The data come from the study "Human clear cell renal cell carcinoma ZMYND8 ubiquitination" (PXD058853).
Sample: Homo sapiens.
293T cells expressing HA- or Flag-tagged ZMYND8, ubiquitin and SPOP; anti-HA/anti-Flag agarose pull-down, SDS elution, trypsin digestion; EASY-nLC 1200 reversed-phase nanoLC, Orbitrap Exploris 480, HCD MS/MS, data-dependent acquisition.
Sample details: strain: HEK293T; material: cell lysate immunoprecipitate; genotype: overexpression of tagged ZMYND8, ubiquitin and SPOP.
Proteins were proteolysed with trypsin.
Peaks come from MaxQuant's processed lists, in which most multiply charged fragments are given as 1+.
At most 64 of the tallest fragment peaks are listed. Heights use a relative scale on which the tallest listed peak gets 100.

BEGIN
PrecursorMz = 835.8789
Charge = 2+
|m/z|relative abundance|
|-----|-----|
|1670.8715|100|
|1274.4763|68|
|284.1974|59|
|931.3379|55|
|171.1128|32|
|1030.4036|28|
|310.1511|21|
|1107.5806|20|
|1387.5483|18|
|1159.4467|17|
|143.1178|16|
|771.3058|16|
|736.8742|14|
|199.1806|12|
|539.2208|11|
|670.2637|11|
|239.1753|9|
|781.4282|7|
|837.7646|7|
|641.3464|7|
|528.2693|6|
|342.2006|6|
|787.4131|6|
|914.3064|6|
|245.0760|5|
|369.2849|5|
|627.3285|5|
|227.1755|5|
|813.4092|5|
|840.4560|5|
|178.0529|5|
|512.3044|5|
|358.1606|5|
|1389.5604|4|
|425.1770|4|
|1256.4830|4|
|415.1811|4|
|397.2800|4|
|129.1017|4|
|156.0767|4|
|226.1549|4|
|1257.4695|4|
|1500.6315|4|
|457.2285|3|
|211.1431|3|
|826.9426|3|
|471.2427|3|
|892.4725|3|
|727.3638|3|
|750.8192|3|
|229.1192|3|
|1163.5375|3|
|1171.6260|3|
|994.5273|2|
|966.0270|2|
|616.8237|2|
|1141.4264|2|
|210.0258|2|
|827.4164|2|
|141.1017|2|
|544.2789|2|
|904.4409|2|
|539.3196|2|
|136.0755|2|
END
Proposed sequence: AVLIDEVC[+57.0215]TMNDGPH
Estimated confidence: 0.99
Chemical formula: C69H111N19O25S2
Calculated monoisotopic mass: 1669.7440 Da
Precursor error: -0.4 ppm
Bond coverage: 12 of 14
Peaks accounted for:
y1: 156.0767
y3: 310.1511
y4: 425.1770
y5: 539.2208
y6: 670.2637
y7: 771.3058
y8: 931.3379
y9: 1030.4036
y10: 1159.4467
y11: 1274.4763
y12: 1387.5483
y13: 1500.6315
y13++: 750.8192
b2: 171.1128
b3: 284.1974
b4: 397.2800
b5: 512.3044
b6: 641.3464
y8-NH3: 914.3064
y10-H2O: 1141.4264
a2: 143.1178
a4: 369.2849
int LI-CO: 199.1806
int LI: 227.1755
int ID: 229.1192
int DE: 245.0760
int LID: 342.2006
int IDE: 358.1606
int IDEV: 457.2285
int LIDE: 471.2427